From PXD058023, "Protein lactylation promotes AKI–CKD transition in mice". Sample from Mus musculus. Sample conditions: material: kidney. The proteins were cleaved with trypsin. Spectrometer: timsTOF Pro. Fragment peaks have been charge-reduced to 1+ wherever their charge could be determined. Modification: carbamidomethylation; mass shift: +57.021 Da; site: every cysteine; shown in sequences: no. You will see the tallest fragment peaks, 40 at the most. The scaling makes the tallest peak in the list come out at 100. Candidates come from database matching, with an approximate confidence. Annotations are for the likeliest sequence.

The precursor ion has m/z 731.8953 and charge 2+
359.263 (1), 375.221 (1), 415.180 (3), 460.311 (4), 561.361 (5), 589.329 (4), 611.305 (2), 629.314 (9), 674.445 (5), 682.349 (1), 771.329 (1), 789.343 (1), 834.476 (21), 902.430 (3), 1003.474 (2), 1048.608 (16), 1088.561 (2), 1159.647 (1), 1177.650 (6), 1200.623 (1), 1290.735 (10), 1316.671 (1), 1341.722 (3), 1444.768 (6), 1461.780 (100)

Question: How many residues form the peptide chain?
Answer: A total of 12 residues.

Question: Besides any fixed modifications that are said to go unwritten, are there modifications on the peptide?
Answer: Yes, as follows: hydroxyisobutyrylation on K5.

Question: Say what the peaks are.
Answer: 359.263 y3 | 415.180 b4 | 460.311 y4 | 561.361 y5 | 589.329 y9++ | 611.305 b5-H2O | 629.314 b5 | 674.445 y6 | 771.329 b6-H2O | 789.343 b6 | 834.476 y7 | 902.430 b7 | 1003.474 b8 | 1048.608 y8 | 1159.647 y9-H2O | 1177.650 y9 | 1290.735 y10 | 1316.671 b11

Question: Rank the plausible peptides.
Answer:
  GDIEK[+86.0368]CLTTIVK - highly likely, 90%

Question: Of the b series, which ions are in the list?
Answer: b4, b5, b6, b7, b8 and b11.

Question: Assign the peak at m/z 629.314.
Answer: The ion observed at m/z 629.314 is b5. It represents the first 5 residues (GDIEK), charge 1+.